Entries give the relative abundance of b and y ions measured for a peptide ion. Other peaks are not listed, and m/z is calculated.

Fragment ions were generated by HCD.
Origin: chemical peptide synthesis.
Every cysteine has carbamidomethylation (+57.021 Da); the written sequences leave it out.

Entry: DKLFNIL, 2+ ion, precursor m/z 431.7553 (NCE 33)
132.102 ... 100 = y(1)
244.129 ... 18 = b(2)
245.186 ... 14 = y(2)
309.666 ... 7 = b(5)^2+
357.213 ... 23 = b(3)
504.282 ... 23 = b(4)
618.325 ... 37 = b(5)
731.409 ... 15 = b(6)

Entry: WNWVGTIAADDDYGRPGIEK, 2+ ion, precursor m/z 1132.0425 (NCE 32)
276.155 ... 3 = y(2)
301.130 ... 100 = b(2)
487.209 ... 63 = b(3)
543.314 ... 22 = y(5)
586.277 ... 11 = b(4)
744.346 ... 4 = b(6)
756.436 ... 9 = y(7)
839.408 ... 16 = y(16)^2+
857.430 ... 3 = b(7)
888.942 ... 7 = y(17)^2+
919.500 ... 43 = y(8)
928.468 ... 3 = b(8)
981.981 ... 13 = y(18)^2+
1034.526 ... 22 = y(9)
1039.003 ... 4 = y(19)^2+
1114.532 ... 5 = b(10)
1149.553 ... 27 = y(10)
1264.580 ... 22 = y(11)
1335.618 ... 42 = y(12)
1406.655 ... 85 = y(13)
1519.739 ... 24 = y(14)
1620.786 ... 13 = y(15)
1677.808 ... 75 = y(16)
1720.771 ... 5 = b(15)
1776.876 ... 21 = y(17)
1962.956 ... 6 = y(18)

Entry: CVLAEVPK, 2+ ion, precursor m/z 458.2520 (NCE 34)
147.113 ... 10 = y(1)
244.166 ... 100 = y(2)
260.106 ... 25 = b(2)
343.234 ... 11 = y(3)
373.190 ... 5 = b(3)
444.228 ... 2 = b(4)
472.277 ... 5 = y(4)
543.314 ... 18 = y(5)
573.270 ... 2 = b(5)
656.398 ... 36 = y(6)
755.466 ... 4 = y(7)